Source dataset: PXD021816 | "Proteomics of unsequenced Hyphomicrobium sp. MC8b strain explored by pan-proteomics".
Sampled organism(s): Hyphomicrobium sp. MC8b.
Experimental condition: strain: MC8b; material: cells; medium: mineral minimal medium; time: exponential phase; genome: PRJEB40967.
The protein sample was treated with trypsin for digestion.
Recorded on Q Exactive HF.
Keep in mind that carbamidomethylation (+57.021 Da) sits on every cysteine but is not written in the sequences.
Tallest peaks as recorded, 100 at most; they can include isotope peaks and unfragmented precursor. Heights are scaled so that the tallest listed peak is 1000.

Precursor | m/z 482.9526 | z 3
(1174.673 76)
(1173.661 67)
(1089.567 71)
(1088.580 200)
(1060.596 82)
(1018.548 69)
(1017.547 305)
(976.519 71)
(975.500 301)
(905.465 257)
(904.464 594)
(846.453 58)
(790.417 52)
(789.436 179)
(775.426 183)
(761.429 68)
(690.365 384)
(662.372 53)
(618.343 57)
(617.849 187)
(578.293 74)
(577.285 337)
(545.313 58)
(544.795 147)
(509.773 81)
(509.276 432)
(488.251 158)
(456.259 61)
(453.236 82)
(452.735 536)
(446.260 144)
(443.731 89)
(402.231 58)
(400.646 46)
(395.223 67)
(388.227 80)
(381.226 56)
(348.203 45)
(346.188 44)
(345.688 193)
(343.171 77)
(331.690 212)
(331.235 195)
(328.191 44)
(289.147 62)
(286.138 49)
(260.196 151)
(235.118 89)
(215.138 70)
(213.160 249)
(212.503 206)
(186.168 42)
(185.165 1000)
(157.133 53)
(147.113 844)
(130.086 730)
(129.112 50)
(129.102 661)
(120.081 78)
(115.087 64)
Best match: VLEGRPHIVDAIK, 0.99
Monoisotopic mass: 1445.8354 Da | Precursor mass error: +0.4 ppm | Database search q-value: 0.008 | Precursor neutral mass: 1445.836 Da | Stretches of unproven order: V1-L2, E3-H7, I8-V9
Assignments: 129.10 y1-H2O, 129.11 R immonium, 130.09 y1-NH3, 147.11 y1, 185.17 a2, 186.17 a2 M+1, 213.16 b2, 260.20 y2, 286.14 int. VDA, 331.24 y3, 343.17 int. EGR, 348.20 int. PHI, 395.22 b7²⁺, 446.26 y4, 456.26 int. LEGR, 617.85 y11²⁺, 789.44 b7